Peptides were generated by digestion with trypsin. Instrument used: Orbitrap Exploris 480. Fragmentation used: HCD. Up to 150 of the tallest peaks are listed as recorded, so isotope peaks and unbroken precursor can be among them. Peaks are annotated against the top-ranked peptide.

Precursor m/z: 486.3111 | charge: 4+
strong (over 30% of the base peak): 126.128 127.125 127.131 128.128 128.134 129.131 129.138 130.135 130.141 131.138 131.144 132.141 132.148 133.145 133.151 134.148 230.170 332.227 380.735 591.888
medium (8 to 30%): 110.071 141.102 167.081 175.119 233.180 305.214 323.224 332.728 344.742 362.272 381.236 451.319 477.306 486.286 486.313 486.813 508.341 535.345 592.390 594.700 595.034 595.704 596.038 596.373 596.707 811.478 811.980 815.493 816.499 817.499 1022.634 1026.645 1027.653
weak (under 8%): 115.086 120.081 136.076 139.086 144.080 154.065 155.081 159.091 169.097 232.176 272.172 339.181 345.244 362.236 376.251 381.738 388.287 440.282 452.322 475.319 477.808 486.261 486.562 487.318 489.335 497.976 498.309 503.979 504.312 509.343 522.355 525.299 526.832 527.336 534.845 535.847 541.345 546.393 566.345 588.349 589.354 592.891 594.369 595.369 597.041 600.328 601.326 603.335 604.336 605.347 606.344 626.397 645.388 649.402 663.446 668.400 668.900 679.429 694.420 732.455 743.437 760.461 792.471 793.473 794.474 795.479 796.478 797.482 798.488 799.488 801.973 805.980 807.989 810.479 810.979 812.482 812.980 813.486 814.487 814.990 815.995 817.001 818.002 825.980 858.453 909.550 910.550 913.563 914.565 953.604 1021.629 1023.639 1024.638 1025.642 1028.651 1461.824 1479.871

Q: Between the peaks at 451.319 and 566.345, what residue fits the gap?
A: That is a gap of 115.026, so it matches aspartate (D) (residue mass 115.027).

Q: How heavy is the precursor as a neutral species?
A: 1941.215 Da; that is (m/z − 1.00728) times 4.

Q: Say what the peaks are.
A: 451.319 = y1 +K[TMTpro] | 566.345 = y2 +D | 679.429 = y3 +L | 591.888 = y5^2 +AK[TMTpro] | 649.402 = y6^2 +D | 376.251 = b1 +[TMTpro]-A | 489.335 = b2 +L | 323.224 = b3^2 +R | 760.461 = b4 +D | 380.735 = b4^2 | 497.976 = b8^3 | 743.437 = b4-NH3 | 486.313 = p^4 | 732.455 = internal DAK[TMTpro]L | 305.214 = intact tag | 126.128 = tag reporter | 127.125 = tag reporter | 127.131 = tag reporter | 128.128 = tag reporter | 128.134 = tag reporter | 129.131 = tag reporter | 129.138 = tag reporter | 130.135 = tag reporter | 130.141 = tag reporter | 131.138 = tag reporter | 131.144 = tag reporter | 132.141 = tag reporter | 132.148 = tag reporter | 133.145 = tag reporter | 133.151 = tag reporter | 134.148 = tag reporter | 381.236 = b4^2 iso1 | 381.738 = b4^2 iso2 | 452.322 = y1 iso1 | 486.562 = p^4 iso1 | 486.813 = p^4 iso2 | 498.309 = b8^3 iso1 | 592.390 = y5^2 iso1 | 592.891 = y5^2 iso2

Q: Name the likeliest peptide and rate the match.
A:
1. [TMTpro]-ALRDAK[TMTpro]LDK[TMTpro] (0.99)

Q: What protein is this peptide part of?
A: Heat shock-related 70 kDa protein 2 (HSPA2, P54652), residues 323 to 331; it is shared, with other genes numbering 4.

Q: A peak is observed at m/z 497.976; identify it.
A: The signal at m/z 497.976 corresponds to b8^3, namely the first 8 residues (ALRDAKLD), charge 3+.

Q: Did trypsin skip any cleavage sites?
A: 2 missed, following R3 and K6.

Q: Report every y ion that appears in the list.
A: y1, y2, y3, y5 and y6.